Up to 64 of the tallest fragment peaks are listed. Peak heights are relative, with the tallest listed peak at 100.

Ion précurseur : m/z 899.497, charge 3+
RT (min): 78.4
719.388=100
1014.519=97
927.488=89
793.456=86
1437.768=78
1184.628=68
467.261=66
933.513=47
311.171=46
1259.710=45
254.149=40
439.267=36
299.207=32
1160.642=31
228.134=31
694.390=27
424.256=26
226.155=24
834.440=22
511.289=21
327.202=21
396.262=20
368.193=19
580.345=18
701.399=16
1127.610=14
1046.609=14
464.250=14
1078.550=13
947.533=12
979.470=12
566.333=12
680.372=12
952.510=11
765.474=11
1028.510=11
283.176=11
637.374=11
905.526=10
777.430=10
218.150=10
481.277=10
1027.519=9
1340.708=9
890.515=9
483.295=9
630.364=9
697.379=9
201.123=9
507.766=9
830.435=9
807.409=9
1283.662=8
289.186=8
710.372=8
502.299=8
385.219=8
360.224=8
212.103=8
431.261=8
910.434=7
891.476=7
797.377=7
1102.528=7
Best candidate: VAGVPGVGGVPGVGGVPGVGISPEAQAAAAAK, probability 0.99
Modifications: none
Intensity explained: 78%
Cleavages seen: 26 of 31
Source protein: Elastin (ELN, P15502)
Protein positions: 417-448
Measured neutral mass: 2695.469 Da
Explained peaks:
- y2-NH3, 201.123
- y2, 218.150
- b3, 228.134
- int(GVP), 254.149
- y3, 289.186
- a4, 299.207
- int(GVPG), 311.171
- b4, 327.202
- y4, 360.224
- int(PGVGG), 368.193
- a5, 396.262
- b5, 424.256
- y5, 431.261
- y10^2, 464.250
- int(PGVGGV), 467.261
- b6, 481.277
- y6, 502.299
- y11^2, 507.766
- int(PGVGIS), 511.289
- b7, 580.345
- y7, 630.364
- b8, 637.374
- b9, 694.390
- y8, 701.399
- y16^2, 719.388
- b10, 793.456
- y9, 830.435
- b11, 890.515
- y10, 927.488
- b12, 947.533
- y22^2, 952.510
- y11, 1014.519
- b13, 1046.609
- y12, 1127.610
- b15, 1160.642
- y13, 1184.628
- b16, 1259.710
- y15, 1340.708
- y16, 1437.768

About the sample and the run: Organism of origin: Homo sapiens. The sample: material: lung tissue; clinical group: adjacent non-malignant lung tissue; method: nanoLC-MS/MS, Q Exactive Plus, data-dependent, label-free. Peptides were fragmented with HCD.